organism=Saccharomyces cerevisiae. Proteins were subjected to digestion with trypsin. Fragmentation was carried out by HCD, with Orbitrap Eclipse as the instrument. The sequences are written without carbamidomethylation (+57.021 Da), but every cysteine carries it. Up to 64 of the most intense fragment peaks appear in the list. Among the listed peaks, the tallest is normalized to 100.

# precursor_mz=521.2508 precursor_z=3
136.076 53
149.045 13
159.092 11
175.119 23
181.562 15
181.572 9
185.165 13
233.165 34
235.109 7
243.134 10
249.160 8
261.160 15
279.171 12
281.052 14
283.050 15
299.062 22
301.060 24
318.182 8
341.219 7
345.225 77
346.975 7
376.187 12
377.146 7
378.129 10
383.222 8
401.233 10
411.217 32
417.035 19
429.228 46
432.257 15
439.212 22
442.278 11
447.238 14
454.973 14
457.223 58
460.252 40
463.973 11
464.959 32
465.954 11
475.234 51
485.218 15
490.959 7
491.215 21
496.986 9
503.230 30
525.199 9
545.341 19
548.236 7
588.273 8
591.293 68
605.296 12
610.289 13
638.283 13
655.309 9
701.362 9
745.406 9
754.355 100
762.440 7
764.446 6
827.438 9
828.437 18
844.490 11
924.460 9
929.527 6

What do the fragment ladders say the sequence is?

Precursor m/z 521.2508, charge 3+, neutral mass 1560.731 Da.

For the y series, read from the C-terminus and start from water plus a proton (19.018):
y1 175.119: +156.101 = R
y(n) 345.225: +170.106 = perhaps A + V, or G + L/I (order unknown)
y(n) 460.252: +115.027 = D
y(n) 591.293: +131.041 = M
y(n) 754.355: +163.062 = Y
y(n) 924.460: +170.105 = perhaps A + V, or G + L/I (order unknown)
From the last y ion to the whole peptide (MH+): 637.28 = a gap, left open

Reading from the N-terminal end, the b series starts at a proton (1.007):
b2 261.160: +260.153 = perhaps F + L/I (order unknown)
b3 376.187: +115.027 = D
b4 491.215: +115.028 = D
b5 638.283: +147.068 = F

Reading, N- to C-terminus: [260.153]DDF[170.105]YMD[170.106]R (unresolved stretches are given as masses).

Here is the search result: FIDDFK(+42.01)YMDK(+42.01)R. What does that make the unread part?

260.153 = FI (calculated 260.152)
170.105 = K(+42.01) (calculated 170.106)
170.106 = K(+42.01) (calculated 170.106)
The whole peptide comes to 1560.728 Da, against 1560.731 measured.

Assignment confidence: 90%
Annotated peaks: 754.355 (y5) | 345.225 (y2) | 591.293 (y4) | 136.076 (imm(Y)) | 460.252 (y3) | 233.165 (a2) | 175.119 (y1) | 491.215 (b4) | 261.160 (b2) | 610.289 (a5) | 638.283 (b5) | 376.187 (b3) | 378.129 (DDF internal) | 924.460 (y6) | 548.236 (DDFK(+42.01) internal)